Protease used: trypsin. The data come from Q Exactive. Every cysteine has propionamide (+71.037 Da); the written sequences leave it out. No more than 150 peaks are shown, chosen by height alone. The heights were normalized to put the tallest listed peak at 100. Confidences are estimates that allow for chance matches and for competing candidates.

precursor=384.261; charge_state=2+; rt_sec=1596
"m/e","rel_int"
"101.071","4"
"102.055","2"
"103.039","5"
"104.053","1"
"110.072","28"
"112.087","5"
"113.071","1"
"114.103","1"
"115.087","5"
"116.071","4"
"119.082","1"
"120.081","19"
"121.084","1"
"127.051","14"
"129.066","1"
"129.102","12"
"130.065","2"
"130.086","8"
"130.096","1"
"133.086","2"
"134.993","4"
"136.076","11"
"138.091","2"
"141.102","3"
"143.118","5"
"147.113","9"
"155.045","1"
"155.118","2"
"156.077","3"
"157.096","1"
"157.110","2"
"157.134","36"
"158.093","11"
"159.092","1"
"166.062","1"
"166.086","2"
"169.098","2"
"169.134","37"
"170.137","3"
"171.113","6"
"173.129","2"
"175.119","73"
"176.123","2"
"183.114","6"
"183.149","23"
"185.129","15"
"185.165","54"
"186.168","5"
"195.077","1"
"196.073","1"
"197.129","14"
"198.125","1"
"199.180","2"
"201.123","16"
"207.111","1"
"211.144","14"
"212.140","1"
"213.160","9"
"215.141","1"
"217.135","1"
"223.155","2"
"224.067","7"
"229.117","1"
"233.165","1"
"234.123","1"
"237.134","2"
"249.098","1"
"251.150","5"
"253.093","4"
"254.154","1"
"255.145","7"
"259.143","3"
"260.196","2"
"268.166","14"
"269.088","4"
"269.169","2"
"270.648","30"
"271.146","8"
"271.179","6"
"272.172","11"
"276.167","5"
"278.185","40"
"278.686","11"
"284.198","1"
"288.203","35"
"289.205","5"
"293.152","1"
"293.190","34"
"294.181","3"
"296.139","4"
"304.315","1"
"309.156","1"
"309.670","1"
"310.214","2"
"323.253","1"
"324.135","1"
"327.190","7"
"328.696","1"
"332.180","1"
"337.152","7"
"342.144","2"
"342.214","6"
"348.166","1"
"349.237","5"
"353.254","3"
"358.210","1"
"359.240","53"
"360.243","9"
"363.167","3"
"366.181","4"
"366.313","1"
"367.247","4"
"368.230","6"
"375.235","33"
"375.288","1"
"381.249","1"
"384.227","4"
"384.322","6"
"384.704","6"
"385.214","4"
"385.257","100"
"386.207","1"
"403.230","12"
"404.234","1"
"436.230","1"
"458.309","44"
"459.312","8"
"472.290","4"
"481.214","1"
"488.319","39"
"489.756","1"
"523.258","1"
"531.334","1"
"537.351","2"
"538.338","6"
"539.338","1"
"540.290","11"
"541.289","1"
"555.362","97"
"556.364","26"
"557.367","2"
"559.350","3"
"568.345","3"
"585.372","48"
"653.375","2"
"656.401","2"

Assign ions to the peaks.
* 175.119 = y1
* 288.203 = y2
* 359.240 = y3
* 458.309 = y4
* 555.362 = y5
* 278.185 = y5++
* 213.160 = b2
* 310.214 = b3
* 157.110 = y1-H2O
* 158.093 = y1-NH3
* 271.179 = y2-NH3
* 342.214 = y3-NH3
* 538.338 = y5-NH3
* 185.165 = a2
* 268.166 = int PVA
* 284.198 = int VAI
* 381.249 = int IPVA
* 112.087 = Imm-R-NH3
* 176.123 = y1 M+1
* 186.168 = a2 M+1
* 269.169 = int PVA M+1
* 278.686 = y5++ M+1
* 289.205 = y2 M+1
* 360.243 = y3 M+1
* 459.312 = y4 M+1
* 539.338 = y5-NH3 M+1
* 556.364 = y5 M+1
* 557.367 = y5 M+2

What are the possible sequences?
  VIPVAIR | 90%

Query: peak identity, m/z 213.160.
The annotation at m/z 213.160 is b2, which stands for the first 2 residues (VI), charge 1+.

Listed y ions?
y1, y2, y3, y4 and y5.

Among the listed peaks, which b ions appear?
b2 and b3.